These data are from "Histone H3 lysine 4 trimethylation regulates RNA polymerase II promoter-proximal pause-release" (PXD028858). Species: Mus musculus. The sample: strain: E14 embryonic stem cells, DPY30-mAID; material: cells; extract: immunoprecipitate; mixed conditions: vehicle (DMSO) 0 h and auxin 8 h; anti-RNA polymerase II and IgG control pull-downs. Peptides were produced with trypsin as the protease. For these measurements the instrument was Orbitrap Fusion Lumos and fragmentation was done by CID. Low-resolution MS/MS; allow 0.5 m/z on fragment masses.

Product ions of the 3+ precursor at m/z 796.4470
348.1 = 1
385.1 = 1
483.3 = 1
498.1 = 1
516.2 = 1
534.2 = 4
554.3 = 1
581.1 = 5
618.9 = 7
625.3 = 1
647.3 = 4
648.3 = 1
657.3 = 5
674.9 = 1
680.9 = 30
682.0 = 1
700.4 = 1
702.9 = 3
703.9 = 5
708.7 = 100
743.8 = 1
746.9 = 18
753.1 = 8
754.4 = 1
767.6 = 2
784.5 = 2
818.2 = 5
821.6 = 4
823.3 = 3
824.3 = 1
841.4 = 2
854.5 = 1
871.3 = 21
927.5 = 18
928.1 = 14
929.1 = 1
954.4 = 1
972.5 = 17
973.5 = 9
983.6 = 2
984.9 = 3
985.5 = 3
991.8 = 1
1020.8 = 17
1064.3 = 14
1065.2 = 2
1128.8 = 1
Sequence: [TMTpro]-TFTVTEK[TMTpro]PEVIDASEL (confidence 99%)
Modifications: a TMTpro tag on the N-terminus and a TMTpro tag on K7; Theoretical neutral mass: 2386.3129 Da; Precursor error: +2.6 ppm; Bonds covered: 9 of 15; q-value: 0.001; Taxon: Streptococcus sp.; Peptide ends: one end was not made by the enzyme; Order taken from the database: T1-V4, T5-E6, P8-E9, E15-L16
Annotation: 708.7 (b7++) | 871.3 (b10++) | 927.5 (b11++) | 972.5 (y9) | 1020.8 (b13++) | 1064.3 (b14++) | 973.5 (y9 M+1) | 818.2 (y12++) | 821.6 (b9++) | 647.3 (y6) | 534.2 (y5) | 985.5 (b12++) | 702.9 (y10++) | 648.3 (y6 M+1)